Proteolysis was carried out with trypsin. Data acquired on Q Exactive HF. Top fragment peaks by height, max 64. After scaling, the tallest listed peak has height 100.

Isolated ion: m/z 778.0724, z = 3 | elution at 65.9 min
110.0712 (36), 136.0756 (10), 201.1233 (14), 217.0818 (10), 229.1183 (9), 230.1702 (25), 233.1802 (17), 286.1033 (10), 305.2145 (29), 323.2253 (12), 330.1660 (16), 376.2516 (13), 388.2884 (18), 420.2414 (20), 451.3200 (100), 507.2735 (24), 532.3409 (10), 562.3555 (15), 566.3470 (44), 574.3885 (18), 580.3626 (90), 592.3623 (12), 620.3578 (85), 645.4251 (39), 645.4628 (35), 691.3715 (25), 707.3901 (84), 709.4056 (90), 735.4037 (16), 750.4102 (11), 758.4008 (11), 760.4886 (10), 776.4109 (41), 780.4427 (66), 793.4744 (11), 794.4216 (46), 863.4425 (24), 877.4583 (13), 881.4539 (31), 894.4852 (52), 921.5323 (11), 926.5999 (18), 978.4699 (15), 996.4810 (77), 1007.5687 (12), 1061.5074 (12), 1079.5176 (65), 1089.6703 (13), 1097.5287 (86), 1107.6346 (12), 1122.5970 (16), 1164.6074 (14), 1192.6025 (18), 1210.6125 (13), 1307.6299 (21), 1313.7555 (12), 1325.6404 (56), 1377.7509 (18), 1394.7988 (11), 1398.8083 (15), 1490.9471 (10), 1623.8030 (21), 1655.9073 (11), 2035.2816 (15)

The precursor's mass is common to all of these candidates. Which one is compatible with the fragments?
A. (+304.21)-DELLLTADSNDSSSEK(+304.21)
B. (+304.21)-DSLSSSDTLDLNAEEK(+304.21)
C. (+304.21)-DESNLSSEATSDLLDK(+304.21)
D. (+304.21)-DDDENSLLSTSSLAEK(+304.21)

Select B ((+304.21)-DSLSSSDTLDLNAEEK(+304.21)). Compare the matched b and y ions: 3 for A, 18 for B, 4 for C and 4 for D.

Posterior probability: 99%
Peak assignments: {"y1": 451.3200, "y2": 580.3626, "y3": 709.4056, "y4": 780.4427, "y5": 894.4852, "y6": 1007.5687, "y7": 1122.5970, "b1": 420.2414, "b2": 507.2735, "b3": 620.3578, "b4": 707.3901, "b5": 794.4216, "b6": 881.4539, "b7": 996.4810, "b8": 1097.5287, "b9": 1210.6125, "b10": 1325.6404, "b13": 1623.8030, "y2-H2O": 562.3555, "y5-NH3": 877.4583, "b5-H2O": 776.4109, "b6-H2O": 863.4425, "b7-H2O": 978.4699, "b8-H2O": 1079.5176, "b9-H2O": 1192.6025, "b10-H2O": 1307.6299, "a3": 592.3623, "SL internal": 201.1233, "DT internal": 217.0818, "LD internal": 229.1183, "DTL internal": 330.1660, "cleaved tag": 305.2145}